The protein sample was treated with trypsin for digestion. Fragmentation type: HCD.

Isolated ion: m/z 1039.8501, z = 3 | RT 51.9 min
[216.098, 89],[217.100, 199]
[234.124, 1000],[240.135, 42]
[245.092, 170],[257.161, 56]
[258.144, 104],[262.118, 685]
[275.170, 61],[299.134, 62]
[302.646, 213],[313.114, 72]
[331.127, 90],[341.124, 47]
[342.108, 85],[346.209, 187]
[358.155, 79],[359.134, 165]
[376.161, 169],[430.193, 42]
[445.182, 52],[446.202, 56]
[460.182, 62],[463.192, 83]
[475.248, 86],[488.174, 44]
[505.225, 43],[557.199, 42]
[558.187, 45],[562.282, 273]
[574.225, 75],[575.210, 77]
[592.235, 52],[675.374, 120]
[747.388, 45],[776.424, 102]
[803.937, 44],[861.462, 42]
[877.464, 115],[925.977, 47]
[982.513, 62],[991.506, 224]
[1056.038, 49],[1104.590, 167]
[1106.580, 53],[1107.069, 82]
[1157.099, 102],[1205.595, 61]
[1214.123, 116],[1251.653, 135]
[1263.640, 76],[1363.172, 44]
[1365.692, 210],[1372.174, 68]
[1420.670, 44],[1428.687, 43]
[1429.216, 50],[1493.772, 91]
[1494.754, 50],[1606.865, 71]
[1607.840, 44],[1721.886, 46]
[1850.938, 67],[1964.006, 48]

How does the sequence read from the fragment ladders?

The precursor has m/z 1039.8501 and charge 3+, which gives a neutral mass of 3116.528 Da.

The y ions, taken from the C-terminus, build up from water plus a proton (19.018):
y2 275.170: +256.152 = a gap that could be K + Q
y3 346.209: +71.039 = A
y4 475.248: +129.039 = E
y5 562.282: +87.034 = S
y6 675.374: +113.092 = L/I
y7 776.424: +101.050 = T
y8 877.464: +101.040 = T
y9 991.506: +114.042 = N
y10 1104.590: +113.084 = L/I
y11 1251.653: +147.063 = F
y12 1365.692: +114.039 = N
y13 1493.772: +128.080 = K
y14 1606.865: +113.093 = L/I
y15 1721.886: +115.021 = D
y16 1850.938: +129.052 = E
y17 1964.006: +113.068 = L/I
From the last y ion to the whole peptide (MH+): 1153.53 = an open gap

b ions in order from the N-terminus, measured from a proton (1.007):
b2 262.118: +261.111 = a gap that could be F + N
b3 376.161: +114.043 = N
b4 463.192: +87.031 = S
b5 592.235: +129.043 = E

From b 592.235, y 1964.006 and the neutral mass: 562.30 = an open gap

So far the sequence reads [gap 261.111]NSE[gap 562.30]LEDLKNFLNTTLSEA[gap 256.152], with masses in place of the unread parts. Any L could be I.

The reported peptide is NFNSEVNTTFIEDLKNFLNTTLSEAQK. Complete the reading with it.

The gap of 261.111 is NF, calculated 261.111.
The gap of 562.30 is VNTTF, calculated 562.275.
The gap of 256.152 is QK, calculated 256.154.
Total: 3116.530 Da calculated, 3116.528 Da from the precursor.

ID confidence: firm
Labelled peaks: a2 234.124 | b2 262.118 | y5 562.282 | y9 991.506 | y12 1365.692 | y3 346.209 | b2-17 245.092 | b3 376.161 | y10 1104.590 | b3-17 359.134 | y11 1251.653 | y6 675.374 | y21(2+) 1214.123 | y8 877.464 | y2-17 258.144 | y7 776.424 | y20(2+) 1157.099 | y13 1493.772 | internal NT 216.098 | y4 475.248 | b4 463.192 | b3-18 358.155 | b5-17 575.210 | y22(2+) 1263.640 | b5-18 574.225 | y14 1606.865 | y16 1850.938 | y17(2+) 982.513 | y2 275.170 | y21-17(2+) 1205.595 | y2-18 257.161 | y19(2+) 1106.580 | b4-18 445.182 | b5 592.235 | y18(2+) 1056.038 | y17 1964.006 | y16(2+) 925.977 | y15 1721.886 | y13(2+) 747.388 | y24-17(2+) 1363.172 | y14(2+) 803.937 | internal FIED 505.225 | internal NSEV 430.193 | y15(2+) 861.462